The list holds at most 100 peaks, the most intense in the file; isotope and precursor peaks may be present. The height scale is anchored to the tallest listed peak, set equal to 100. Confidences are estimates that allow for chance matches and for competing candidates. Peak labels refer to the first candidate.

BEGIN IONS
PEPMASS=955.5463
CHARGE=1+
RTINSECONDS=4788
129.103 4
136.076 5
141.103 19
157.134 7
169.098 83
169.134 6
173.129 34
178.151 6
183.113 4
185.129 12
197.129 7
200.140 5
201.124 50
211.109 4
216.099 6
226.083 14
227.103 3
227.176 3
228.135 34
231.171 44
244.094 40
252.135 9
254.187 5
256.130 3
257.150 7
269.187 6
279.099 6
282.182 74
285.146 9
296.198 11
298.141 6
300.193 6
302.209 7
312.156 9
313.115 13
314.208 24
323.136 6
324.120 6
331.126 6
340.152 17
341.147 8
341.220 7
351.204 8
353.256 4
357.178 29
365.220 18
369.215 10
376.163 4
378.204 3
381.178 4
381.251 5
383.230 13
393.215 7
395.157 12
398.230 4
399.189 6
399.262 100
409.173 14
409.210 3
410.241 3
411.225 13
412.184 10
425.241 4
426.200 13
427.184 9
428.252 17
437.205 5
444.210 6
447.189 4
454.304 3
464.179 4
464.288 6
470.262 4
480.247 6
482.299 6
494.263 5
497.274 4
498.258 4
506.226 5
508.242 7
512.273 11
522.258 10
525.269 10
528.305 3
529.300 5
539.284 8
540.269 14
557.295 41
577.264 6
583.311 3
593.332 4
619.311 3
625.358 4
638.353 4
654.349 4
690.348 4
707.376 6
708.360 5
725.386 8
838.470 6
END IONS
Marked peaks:
231.171  y2 +LV
302.209  y3 +A
399.262  y4 +P
528.305  y5 +E
201.124  b2 +SL
314.208  b3 +L
428.252  b4 +N
557.295  b5 +E
654.349  b6 +P
725.386  b7 +A
838.470  b8 +L
381.251  y4-H2O
410.241  b4-H2O
411.225  b4-NH3
539.284  b5-H2O
540.269  b5-NH3
707.376  b7-H2O
708.360  b7-NH3
173.129  a2
529.300  a5
282.182  internal-PAL
298.141  internal-EPA
323.136  internal-NEP-H2O
341.147  internal-NEP
341.220  internal-LLN
357.178  internal-LNE
412.184  internal-NEPA
470.262  internal-LLNE
Likeliest peptide: SLLNEPALV
How sure: 0.99
Molecular formula: C43H74N10O14
Monoisotopic mass: 954.5386 Da
Matched intensity: 46%
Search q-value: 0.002
Protein: TBC1 domain family member 8B (TBC1D8B, Q0IIM8)
Protein's organism: Homo sapiens
Precursor neutral mass: 954.539 Da
Order not fixed by the main ion series: S1-L2

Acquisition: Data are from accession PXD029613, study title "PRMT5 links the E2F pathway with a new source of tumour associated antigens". organism=Homo sapiens. Recorded for this sample: strain: HCT116; material: colon cancer cells. Protease treatment was omitted before the peptides were measured. Instrument: Orbitrap Fusion Lumos.